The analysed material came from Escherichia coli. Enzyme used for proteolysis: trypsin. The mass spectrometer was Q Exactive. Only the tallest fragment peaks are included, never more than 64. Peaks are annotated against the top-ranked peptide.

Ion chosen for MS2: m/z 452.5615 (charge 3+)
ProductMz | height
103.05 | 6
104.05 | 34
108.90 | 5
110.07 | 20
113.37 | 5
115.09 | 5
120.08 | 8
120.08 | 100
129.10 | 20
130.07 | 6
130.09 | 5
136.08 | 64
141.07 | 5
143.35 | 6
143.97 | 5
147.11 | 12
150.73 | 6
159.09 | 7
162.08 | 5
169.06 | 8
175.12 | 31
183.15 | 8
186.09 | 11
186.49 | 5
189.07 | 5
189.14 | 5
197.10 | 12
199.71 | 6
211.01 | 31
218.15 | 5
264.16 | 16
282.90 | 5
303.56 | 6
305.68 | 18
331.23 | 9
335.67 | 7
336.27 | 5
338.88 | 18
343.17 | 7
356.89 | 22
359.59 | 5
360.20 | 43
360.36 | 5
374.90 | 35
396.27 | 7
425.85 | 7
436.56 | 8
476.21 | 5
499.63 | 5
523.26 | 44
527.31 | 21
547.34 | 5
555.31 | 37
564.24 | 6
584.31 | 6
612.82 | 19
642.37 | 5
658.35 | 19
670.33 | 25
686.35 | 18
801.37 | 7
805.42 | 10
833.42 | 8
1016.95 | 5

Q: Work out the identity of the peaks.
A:
104.05  M immonium
120.08  F immonium
136.08  Y immonium
175.12  y1
186.09  int GQ
335.67  y5^2+
343.17  y3-NH3
360.20  y3
523.26  y4
527.31  a5
555.31  b5
584.31  y9^2+
612.82  y10^2+
658.35  a6
670.33  y5
686.35  b6
801.37  y6
805.42  a7
833.42  b7

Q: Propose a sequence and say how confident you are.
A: MGRPLMFYGQR
Confidence: confident

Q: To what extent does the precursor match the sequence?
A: By calculation the m/z is 452.5619, which means an error of -0.9 ppm.

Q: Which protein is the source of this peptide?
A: Hydrogenase-1 small chain (hyaA, P69739), residues 220 to 230.